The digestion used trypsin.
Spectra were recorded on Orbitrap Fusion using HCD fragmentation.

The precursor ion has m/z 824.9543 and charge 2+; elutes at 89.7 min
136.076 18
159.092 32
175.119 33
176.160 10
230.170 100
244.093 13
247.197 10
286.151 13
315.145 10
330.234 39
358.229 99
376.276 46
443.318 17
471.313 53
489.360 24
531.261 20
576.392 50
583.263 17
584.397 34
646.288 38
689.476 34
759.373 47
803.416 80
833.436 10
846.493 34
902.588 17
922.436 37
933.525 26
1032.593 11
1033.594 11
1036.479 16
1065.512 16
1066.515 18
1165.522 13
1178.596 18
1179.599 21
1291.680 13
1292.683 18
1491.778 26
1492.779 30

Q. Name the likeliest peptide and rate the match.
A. [TMT6plex]-QIIFDSVWQQR (confidence 99%)

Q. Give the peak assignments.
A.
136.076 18 ?
159.092 32 imm. W
175.119 33 y1
176.160 10 ?
230.170 100 cleaved tag
244.093 13 ?
247.197 10 ?
286.151 13 y2-NH3
315.145 10 int. WQ
330.234 39 a1
358.229 99 b1
376.276 46 ?
443.318 17 a2
471.313 53 b2
489.360 24 ?
531.261 20 ?
576.392 50 ?
583.263 17 ?
584.397 34 b3
646.288 38 ?
689.476 34 ?
759.373 47 ?
803.416 80 y6
833.436 10 ?
846.493 34 b5
902.588 17 ?
922.436 37 ?
933.525 26 b6
1032.593 11 b7
1033.594 11 b7 iso1
1036.479 16 ?
1065.512 16 y8
1066.515 18 y8 iso1
1165.522 13 ?
1178.596 18 y9
1179.599 21 y9 iso1
1291.680 13 y10
1292.683 18 y10 iso1
1491.778 26 ?
1492.779 30 ?